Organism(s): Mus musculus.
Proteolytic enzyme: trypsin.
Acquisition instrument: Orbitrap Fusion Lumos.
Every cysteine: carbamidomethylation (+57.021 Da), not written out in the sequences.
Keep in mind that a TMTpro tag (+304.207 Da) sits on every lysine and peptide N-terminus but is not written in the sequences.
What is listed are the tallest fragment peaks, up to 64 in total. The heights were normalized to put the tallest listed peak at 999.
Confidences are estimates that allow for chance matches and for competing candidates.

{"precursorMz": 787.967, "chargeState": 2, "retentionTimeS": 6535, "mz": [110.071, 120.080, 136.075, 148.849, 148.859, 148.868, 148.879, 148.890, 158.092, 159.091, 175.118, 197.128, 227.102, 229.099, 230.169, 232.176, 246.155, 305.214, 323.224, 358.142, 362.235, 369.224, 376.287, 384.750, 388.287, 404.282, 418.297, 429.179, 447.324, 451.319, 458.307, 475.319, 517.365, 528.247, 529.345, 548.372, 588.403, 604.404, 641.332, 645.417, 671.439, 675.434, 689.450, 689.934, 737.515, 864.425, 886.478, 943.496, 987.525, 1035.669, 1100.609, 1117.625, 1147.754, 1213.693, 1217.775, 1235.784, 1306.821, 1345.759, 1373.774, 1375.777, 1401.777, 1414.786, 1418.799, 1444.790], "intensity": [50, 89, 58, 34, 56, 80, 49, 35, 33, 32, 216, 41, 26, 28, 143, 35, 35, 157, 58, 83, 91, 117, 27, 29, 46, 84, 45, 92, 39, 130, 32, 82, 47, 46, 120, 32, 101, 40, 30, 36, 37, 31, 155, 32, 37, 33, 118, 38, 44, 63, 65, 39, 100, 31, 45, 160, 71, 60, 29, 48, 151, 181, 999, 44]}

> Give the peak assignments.
175.12 → y1 +R
246.16 → y2 +A
458.31 → y4 +VI
529.35 → y5 +A
886.48 → y8 +PME
987.53 → y9 +T
1100.61 → y10 +L
1213.69 → y11 +L
362.24 → b1 +G
475.32 → b2 +L
588.40 → b3 +L
689.45 → b4 +T
1117.63 → b8
158.09 → y1-NH3
671.44 → b4-H2O
447.32 → a2
358.14 → int PME
429.18 → int PMEA
528.25 → int PMEAV
641.33 → int PMEAVI
305.21 → cleaved tag

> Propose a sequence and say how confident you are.
1) GLLTPMEAVIAR (0.99)

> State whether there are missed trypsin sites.
Count: 0.